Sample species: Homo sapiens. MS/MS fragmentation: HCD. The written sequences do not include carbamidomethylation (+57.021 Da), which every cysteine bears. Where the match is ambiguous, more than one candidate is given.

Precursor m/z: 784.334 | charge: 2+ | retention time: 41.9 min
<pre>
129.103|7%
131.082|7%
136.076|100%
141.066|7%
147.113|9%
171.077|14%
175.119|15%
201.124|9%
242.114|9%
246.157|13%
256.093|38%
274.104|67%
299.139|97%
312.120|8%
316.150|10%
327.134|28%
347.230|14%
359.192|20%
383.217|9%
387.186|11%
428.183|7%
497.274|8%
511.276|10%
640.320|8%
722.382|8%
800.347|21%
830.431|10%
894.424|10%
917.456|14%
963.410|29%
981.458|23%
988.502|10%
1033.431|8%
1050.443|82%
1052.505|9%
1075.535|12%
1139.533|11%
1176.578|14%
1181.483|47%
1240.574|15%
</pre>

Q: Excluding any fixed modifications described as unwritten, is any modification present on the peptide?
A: Nope.

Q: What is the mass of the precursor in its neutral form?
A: The value is 1566.653 Da, the product of (m/z − 1.00728) and 2.

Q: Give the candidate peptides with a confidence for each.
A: ASDLMSYCEQHAR
Est. probability: 0.99

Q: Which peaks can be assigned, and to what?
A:
| m/z | ion |
|---|---|
| 131.082 | a2 |
| 136.076 | immonium Y |
| 141.066 | b2-18 |
| 175.119 | y1 |
| 246.157 | y2 |
| 256.093 | b3-18 |
| 274.104 | b3 |
| 316.150 | internal-SDL |
| 359.192 | a4 |
| 383.217 | y3 |
| 387.186 | b4 |
| 511.276 | y4 |
| 640.320 | y5 |
| 800.347 | y6 |
| 963.410 | y7 |
| 1050.443 | y8 |
| 1181.483 | y9 |